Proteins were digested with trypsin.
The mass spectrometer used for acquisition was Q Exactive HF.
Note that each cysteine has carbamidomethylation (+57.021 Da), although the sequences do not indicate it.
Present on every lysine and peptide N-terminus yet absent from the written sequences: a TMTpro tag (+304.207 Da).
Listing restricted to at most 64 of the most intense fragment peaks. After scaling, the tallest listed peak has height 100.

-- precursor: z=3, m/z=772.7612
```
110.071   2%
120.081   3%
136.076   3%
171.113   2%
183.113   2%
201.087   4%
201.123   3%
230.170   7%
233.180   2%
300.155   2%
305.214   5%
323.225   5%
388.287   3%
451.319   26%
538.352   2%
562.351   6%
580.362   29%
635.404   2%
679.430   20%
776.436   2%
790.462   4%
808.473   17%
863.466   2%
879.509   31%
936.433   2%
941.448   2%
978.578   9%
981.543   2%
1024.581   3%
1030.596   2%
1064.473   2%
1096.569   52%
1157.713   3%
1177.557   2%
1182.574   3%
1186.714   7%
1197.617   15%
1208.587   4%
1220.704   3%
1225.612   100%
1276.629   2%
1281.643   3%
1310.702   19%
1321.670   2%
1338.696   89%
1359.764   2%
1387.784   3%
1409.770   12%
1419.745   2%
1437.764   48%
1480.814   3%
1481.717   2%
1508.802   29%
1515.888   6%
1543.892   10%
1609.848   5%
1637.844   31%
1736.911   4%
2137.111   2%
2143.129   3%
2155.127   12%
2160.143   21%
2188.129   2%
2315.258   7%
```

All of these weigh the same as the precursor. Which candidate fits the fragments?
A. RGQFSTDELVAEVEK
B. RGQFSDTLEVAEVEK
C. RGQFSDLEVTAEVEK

It's A: RGQFSTDELVAEVEK. b and y ions that find a matching peak: 15 for A, 13 for B and 9 for C.

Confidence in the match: confident
Peak identities:
120.081 → Imm-F
171.113 → internal VA
201.087 → internal AE
300.155 → internal VAE
305.214 → intact tag
451.319 → y1
562.351 → y2-H2O
580.362 → y2
679.430 → y3
776.436 → b4-NH3
790.462 → y4-H2O
808.473 → y4
863.466 → b5-NH3
879.509 → y5
978.578 → y6
981.543 → b6
1096.569 → b7
1197.617 → a8
1208.587 → b8-NH3
1220.704 → y8
1225.612 → b8
1310.702 → a9
1321.670 → b9-NH3
1338.696 → b9
1409.770 → a10
1419.745 → b10-H2O
1437.764 → b10
1480.814 → a11
1508.802 → b11
1609.848 → a12
1637.844 → b12
1736.911 → b13